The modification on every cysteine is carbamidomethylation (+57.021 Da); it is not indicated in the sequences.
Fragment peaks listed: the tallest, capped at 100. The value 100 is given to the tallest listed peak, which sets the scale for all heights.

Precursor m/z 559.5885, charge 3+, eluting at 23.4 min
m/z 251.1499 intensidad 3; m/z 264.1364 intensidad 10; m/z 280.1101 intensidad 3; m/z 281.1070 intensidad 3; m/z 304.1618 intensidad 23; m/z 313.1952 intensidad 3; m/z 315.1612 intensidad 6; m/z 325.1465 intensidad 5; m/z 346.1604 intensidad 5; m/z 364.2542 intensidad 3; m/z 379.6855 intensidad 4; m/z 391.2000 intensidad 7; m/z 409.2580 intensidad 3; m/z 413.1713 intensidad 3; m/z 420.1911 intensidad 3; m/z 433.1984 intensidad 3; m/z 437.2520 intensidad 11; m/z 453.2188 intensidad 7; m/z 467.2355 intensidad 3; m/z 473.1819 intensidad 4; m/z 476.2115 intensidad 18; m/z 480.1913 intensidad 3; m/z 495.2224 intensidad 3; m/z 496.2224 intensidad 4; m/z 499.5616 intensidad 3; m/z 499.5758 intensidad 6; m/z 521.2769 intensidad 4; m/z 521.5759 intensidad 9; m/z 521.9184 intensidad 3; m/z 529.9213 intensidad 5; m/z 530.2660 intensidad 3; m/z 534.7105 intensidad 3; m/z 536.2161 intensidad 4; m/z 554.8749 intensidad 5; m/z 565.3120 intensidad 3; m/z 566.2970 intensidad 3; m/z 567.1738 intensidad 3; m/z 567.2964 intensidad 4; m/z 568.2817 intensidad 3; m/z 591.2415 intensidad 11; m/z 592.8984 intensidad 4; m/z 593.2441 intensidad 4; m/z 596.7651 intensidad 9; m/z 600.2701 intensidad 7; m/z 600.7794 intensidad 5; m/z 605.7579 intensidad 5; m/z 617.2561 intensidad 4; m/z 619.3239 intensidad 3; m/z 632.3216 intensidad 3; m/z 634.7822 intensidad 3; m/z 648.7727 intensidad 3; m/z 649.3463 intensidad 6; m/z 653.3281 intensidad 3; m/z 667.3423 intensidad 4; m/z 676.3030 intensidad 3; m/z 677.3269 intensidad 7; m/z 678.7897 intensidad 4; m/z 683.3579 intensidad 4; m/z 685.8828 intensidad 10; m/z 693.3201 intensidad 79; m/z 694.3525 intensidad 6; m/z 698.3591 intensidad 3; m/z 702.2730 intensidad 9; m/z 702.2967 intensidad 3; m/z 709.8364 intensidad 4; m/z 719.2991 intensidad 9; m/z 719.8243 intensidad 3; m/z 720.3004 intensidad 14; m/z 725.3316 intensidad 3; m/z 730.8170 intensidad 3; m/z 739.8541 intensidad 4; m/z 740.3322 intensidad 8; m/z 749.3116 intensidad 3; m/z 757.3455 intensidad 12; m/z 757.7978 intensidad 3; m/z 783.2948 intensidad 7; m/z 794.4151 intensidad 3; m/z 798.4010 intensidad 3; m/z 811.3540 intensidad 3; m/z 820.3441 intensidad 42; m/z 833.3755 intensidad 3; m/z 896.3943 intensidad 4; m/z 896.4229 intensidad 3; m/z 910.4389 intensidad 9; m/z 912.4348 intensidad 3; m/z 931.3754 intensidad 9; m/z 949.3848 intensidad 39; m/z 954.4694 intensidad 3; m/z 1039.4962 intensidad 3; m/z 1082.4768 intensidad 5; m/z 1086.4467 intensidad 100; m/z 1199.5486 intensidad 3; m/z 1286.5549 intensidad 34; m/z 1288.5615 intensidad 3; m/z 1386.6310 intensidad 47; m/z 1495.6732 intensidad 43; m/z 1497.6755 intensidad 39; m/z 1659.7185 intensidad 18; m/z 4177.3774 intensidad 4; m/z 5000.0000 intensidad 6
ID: YQVSIHETQDGDER
Match confidence: low, 50%
Other contenders: YQVSLHETQDGDER, low, 50%
Observed mass: 1675.744 Da
Assignments (first sequence):
y9	1086.4467
y12 2+	693.3201
y13-H2O	1495.6732
y7	820.3441
y8	949.3848
y11	1286.5549
y2	304.1618
y4	476.2115
y13 2+	757.3455
y5	591.2415
int. VSIH	437.2520
a2	264.1364
y6-NH3	702.2730
y8-H2O	931.3754
y6	719.2991
y10 2+	600.2701
b3	391.2000
b12-NH3 2+	678.7897
int. IH	251.1499
y10	1199.5486
y11-H2O 2+	634.7822

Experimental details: Taxonomy: Adineta vaga. Sample details: material: whole animal soluble protein extract. Enzyme: trypsin. Run on timsTOF Pro.